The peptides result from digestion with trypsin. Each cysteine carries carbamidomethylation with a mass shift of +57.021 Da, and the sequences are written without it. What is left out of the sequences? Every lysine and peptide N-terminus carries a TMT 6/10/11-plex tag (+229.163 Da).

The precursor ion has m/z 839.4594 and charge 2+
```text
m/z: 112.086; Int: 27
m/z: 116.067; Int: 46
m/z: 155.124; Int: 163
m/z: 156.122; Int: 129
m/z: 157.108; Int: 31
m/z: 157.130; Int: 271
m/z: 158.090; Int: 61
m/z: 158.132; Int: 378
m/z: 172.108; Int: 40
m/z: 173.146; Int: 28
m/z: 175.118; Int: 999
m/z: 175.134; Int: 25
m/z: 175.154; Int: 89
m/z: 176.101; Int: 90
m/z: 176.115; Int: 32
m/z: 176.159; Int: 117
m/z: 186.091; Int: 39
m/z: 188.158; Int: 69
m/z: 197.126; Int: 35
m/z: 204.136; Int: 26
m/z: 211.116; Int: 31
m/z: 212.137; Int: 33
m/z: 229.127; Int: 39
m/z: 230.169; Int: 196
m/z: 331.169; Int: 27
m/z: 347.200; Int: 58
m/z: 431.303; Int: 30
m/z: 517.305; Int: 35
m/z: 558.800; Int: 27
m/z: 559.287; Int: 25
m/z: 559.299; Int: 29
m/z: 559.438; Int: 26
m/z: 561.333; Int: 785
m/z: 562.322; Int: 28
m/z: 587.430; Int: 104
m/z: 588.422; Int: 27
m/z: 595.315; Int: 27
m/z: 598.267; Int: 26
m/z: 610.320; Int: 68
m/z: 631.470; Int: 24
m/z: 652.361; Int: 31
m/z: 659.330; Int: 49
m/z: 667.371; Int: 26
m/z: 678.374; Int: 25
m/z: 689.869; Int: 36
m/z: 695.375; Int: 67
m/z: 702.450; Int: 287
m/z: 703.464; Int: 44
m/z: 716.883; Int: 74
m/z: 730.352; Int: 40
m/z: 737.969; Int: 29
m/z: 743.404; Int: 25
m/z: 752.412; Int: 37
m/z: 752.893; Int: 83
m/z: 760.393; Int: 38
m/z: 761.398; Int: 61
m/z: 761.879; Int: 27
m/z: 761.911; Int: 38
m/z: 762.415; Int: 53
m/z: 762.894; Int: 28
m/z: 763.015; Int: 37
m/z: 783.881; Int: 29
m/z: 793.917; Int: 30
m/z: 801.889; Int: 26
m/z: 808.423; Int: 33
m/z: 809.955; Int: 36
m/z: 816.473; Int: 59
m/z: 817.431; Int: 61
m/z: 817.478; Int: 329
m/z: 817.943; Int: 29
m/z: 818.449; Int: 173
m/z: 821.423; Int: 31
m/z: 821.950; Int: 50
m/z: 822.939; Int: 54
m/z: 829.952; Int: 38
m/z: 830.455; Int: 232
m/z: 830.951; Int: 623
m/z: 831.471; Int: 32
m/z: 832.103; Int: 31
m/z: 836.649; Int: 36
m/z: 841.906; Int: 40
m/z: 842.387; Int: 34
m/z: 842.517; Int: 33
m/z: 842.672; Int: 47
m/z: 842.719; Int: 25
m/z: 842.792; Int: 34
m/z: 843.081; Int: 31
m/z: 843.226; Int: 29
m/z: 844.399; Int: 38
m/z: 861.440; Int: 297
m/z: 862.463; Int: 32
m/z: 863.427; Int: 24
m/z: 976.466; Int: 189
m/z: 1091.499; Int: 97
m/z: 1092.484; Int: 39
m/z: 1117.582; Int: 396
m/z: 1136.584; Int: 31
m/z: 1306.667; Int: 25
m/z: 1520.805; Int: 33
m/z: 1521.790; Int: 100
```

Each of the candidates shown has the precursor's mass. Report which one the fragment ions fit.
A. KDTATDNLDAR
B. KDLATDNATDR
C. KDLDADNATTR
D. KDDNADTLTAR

Answer: D
b and y ions that find a matching peak: 7 for A, 6 for B, 6 for C and 13 for D.

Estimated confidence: 99%
Annotation: 112.086 immonium R-NH3, 157.108 y1-H2O, 158.090 y1-NH3, 175.118 y1, 229.127 y2-NH3, 230.169 whole tag, 347.200 y3, 559.299 b6++, 559.438 a1, 561.333 y5, 587.430 b1, 659.330 y6-NH3, 702.450 b2, 716.883 b9++, 743.404 b10-H2O++, 752.412 b10++, 817.478 b3, 830.455 p-H2O++, 830.951 p-NH3++, 861.440 y8, 976.466 y9, 1091.499 y10, 1117.582 b6